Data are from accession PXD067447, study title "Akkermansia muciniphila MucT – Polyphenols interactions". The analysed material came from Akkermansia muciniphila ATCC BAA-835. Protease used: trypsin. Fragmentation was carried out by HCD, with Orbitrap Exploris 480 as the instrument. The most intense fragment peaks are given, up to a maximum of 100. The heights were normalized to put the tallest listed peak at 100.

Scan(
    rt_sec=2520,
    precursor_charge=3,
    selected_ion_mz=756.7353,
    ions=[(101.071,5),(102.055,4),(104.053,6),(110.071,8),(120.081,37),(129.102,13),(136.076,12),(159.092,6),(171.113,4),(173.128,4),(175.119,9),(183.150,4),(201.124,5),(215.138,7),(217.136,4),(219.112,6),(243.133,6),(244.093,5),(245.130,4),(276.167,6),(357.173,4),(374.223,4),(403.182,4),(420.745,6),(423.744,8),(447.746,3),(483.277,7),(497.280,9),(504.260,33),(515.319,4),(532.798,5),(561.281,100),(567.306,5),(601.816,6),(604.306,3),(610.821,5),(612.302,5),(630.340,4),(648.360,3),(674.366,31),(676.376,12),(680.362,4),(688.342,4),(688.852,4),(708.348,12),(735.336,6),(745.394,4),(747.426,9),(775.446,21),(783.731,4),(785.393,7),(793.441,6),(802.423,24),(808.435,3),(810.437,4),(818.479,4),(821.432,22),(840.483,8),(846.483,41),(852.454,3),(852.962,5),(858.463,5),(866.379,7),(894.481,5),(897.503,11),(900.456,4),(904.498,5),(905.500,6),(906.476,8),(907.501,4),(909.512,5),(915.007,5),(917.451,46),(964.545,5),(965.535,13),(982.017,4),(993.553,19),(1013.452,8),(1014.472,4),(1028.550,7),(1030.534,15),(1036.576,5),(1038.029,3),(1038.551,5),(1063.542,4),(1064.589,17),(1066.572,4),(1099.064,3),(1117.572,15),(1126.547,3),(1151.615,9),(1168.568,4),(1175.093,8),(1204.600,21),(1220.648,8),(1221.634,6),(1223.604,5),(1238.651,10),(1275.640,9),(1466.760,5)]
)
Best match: VSRYGLVAFASSLDQIGPMTR
Match confidence: very strong
PTMs: none; Cleavages seen: 14 of 20; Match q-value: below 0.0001; Taxon: Akkermansia muciniphila; Precursor neutral mass: 2267.184 Da; Stretches of unproven order: V1-L6, P18-M19
Peak labels: 101.071 -> immonium Q; 104.053 -> immonium M; 120.081 -> immonium F; 136.076 -> immonium Y; 171.113 -> internal GL; 173.128 -> internal SL-CO; 175.119 -> y1; 201.124 -> internal SL; 219.112 -> internal AF; 244.093 -> internal DQ; 245.130 -> b4-NH3 2+; 276.167 -> y2; 403.182 -> internal SSLD; 423.744 -> b8 2+; 497.280 -> b9 2+; 504.260 -> y4; 532.798 -> b10 2+; 561.281 -> y5; 567.306 -> b11-H2O 2+; 610.821 -> b12-H2O 2+; 674.366 -> y6; 676.376 -> b6; 775.446 -> b7; 785.393 -> y7-NH3; 802.423 -> y7; 846.483 -> b8; 917.451 -> y8; 993.553 -> b9; 1030.534 -> y9; 1064.589 -> b10; 1117.572 -> y10; 1151.615 -> b11; 1204.600 -> y11; 1220.648 -> b12-H2O; 1221.634 -> b12-NH3; 1238.651 -> b12; 1275.640 -> y12; 1466.760 -> b14